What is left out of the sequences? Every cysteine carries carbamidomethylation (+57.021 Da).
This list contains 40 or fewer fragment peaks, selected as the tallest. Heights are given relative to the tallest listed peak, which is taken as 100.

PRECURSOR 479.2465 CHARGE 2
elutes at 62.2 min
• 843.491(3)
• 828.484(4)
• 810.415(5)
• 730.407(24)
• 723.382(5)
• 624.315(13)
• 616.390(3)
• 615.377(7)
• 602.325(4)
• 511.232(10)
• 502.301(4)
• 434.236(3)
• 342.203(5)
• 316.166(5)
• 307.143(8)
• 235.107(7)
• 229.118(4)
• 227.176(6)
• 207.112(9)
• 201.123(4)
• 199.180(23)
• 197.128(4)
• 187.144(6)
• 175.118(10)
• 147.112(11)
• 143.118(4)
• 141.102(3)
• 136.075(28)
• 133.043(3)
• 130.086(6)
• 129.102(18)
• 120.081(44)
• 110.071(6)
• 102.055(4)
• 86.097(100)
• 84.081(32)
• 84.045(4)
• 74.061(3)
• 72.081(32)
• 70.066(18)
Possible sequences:
1) FSVLGFCK	0.99
Mods: only the fixed ones; Formula: C45H68N10O11S; Intensity explained: 62%; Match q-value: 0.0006; Organism: Homo sapiens; Cleavage: one end was not made by the enzyme
Interpreted peaks: 72.081 V immonium | 84.081 K-NH3 immonium | 86.097 L/I immonium | 120.081 F immonium | 129.102 y_1-H2O | 130.086 y_1-NH3 | 133.043 C(cam) immonium | 147.112 y_1 | 207.112 a_2 | 235.107 b_2 | 307.143 y_2 | 316.166 b_3-H2O | 511.232 y_4 | 624.315 y_5 | 723.382 y_6 | 810.415 y_7

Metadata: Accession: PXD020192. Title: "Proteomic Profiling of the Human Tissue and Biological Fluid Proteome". Sampled organism(s): Homo sapiens. Digest: trypsin. Acquisition: HCD on Q Exactive HF.